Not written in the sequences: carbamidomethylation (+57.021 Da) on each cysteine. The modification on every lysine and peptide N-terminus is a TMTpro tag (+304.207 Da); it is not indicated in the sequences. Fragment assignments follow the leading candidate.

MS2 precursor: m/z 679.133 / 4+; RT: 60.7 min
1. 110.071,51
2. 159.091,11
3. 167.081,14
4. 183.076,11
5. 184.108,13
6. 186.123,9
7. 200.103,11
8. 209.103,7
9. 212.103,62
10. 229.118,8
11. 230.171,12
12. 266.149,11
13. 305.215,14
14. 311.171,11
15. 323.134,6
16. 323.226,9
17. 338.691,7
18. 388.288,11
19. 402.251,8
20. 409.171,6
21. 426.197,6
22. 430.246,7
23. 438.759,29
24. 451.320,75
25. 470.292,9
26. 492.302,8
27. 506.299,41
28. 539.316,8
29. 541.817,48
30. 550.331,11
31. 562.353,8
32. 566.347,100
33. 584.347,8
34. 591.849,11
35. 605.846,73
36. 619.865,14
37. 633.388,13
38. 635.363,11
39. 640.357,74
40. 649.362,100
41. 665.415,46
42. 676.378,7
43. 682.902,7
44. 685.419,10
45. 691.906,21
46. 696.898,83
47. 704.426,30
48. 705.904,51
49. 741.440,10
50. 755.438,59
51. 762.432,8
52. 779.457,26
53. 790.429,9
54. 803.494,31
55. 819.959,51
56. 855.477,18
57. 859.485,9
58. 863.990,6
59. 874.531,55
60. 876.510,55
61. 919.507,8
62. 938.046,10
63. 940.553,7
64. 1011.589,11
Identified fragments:
451.32: y1 +K
566.35: y2 +D
665.42: y3 +V
779.46: y4 +N
876.51: y5 +P
438.76: y5^2
562.35: b3 +GSL
633.39: b4 +A
704.43: b5 +A
803.49: b6 +V
874.53: b7 +A
1011.59: b8 +H
506.30: b8^2
541.82: b9^2 +A
605.85: b10^2 +Q
649.36: b11^2 +S
705.90: b12^2 +L
755.44: b13^2 +V
819.96: b14^2 +E
855.48: b15^2 +A
919.51: b16^2 +Q
762.43: y4-NH3
859.49: y5-NH3
430.25: y5-NH3^2
640.36: b11-H2O^2
696.90: b12-H2O^2
184.11: internal PN-CO
200.10: internal AQ
209.10: internal AH
212.10: internal PN
229.12: internal VE
311.17: internal PNV
426.20: internal EAQP
110.07: immonium H
305.22: intact tag
Peptide call: GSLAAVAHAQSLVEAQPNVDK - secure
PTMs: only the fixed ones
Elemental formula: C106[13C]14H199N29[15N]4O37
Calculated mass: 2712.5056 Da
Bond coverage: 18 of 20
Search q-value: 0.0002
Taxon: Homo sapiens
Measured neutral mass: 2712.503 Da
Order taken from the database: G1-L3

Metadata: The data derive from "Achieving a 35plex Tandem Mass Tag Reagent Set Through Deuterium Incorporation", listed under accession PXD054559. The specimen is from Homo sapiens. Recorded for this sample: material: cells. Cleaved with trypsin. The data were collected using HCD fragmentation.